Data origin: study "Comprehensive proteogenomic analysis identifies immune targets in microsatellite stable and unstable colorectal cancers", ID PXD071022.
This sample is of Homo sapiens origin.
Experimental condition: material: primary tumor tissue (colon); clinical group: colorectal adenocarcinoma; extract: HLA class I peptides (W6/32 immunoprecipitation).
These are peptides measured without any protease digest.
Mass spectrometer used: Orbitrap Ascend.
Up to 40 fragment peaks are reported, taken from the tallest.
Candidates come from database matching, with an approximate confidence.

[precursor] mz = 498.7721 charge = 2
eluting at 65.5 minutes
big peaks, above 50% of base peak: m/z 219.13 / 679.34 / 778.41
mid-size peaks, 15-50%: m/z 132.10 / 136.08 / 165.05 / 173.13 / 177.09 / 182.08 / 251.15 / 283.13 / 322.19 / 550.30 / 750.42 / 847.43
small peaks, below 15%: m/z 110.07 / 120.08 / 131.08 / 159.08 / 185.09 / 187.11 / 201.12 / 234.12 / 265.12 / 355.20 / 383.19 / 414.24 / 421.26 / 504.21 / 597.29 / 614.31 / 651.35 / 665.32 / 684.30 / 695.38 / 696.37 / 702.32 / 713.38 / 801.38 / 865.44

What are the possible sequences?
  IHAVEEVSL: 99%

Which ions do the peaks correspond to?
110.07 [immonium H], 132.10 [y1], 187.11 [int VS], 201.12 [y2-H2O], 219.13 [y2], 251.15 [b2], 322.19 [b3], 421.26 [b4], 550.30 [b5], 651.35 [a6], 679.34 [b6], 750.42 [a7], 778.41 [b7], 847.43 [b8-H2O], 865.44 [b8]

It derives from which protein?
Low-density lipoprotein receptor-related protein 5 (LRP5, O75197), residues 1201 to 1209.

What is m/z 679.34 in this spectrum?
The peak at m/z 679.34 belongs to b6, i.e. the first 6 residues (IHAVEE), charge 1+.